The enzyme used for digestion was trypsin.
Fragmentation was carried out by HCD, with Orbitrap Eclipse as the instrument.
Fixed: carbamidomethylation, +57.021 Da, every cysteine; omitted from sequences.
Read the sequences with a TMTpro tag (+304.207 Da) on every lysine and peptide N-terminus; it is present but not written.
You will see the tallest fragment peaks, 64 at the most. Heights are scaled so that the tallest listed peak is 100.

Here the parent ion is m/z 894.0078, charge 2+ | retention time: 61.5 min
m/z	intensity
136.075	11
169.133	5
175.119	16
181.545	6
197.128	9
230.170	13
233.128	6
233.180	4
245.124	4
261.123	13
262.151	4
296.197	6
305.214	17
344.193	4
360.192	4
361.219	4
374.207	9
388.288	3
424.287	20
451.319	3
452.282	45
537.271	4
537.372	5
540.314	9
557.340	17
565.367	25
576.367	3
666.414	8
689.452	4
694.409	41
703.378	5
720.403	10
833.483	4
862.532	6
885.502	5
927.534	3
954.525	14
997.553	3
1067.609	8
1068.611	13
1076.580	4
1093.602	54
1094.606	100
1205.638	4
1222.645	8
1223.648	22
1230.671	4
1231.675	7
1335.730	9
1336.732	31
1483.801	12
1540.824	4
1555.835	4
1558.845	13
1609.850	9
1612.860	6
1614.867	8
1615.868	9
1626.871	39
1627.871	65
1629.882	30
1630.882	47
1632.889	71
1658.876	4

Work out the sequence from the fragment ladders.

The neutral mass calculated from the precursor m/z 894.0078 and charge 2+ is 1786.001 Da.

y series from the C-terminal end, starting value H2O + H+ (19.018):
y1 175.119: +156.101 = R
y2 262.151: +87.032 = S
y3 361.219: +99.068 = V
y5 557.340: +196.121 = perhaps P + V (order unknown)
y6 720.403: +163.063 = Y
y7 833.483: +113.080 = L/I
y9 1093.602: +260.119 = perhaps L/I + M(+15.99), or P + Y (order unknown)
y10 1222.645: +129.043 = E
y11 1335.730: +113.085 = L/I
The last y ion falls 451.28 short of MH+, which corresponds to F with the terminal +304.21

The b series goes from the N-terminus, and its starting value is a proton (1.007):
b1 452.282: +451.275 = F with the terminal +304.21
b2 565.367: +113.085 = L/I
b3 694.409: +129.042 = E
b5 954.525: +260.116 = perhaps L/I + M(+15.99), or P + Y (order unknown)
b6 1067.609: +113.084 = L/I
b7 1230.671: +163.062 = Y

These steps get as far as FLE[260.116]LY[196.121]VSR, leaving the gaps open. I and L are not distinguished.

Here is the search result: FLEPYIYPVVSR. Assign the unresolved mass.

260.116 = PY (calculated 260.116)
196.121 = PV (calculated 196.121)
The whole peptide comes to 1785.999 Da, against 1786.001 measured.

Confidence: 99%
Marked peaks: Imm-Y at 136.08, y1 at 175.12, y2-NH3 at 245.12, y2 at 262.15, internal PVV at 296.20, cleaved tag at 305.21, y3-NH3 at 344.19, internal YPV at 360.19, y3 at 361.22, internal PYI at 374.21, a1 at 424.29, b1 at 452.28, internal PYIY at 537.27, a2 at 537.37, y5-NH3 at 540.31, y5 at 557.34, b2 at 565.37, a3 at 666.41, b3 at 694.41, y6-NH3 at 703.38, y6 at 720.40, y7 at 833.48, b5 at 954.53, b6 at 1067.61, y9-NH3 at 1076.58, y9 at 1093.60, y10 at 1222.65, b7 at 1230.67, y11 at 1335.73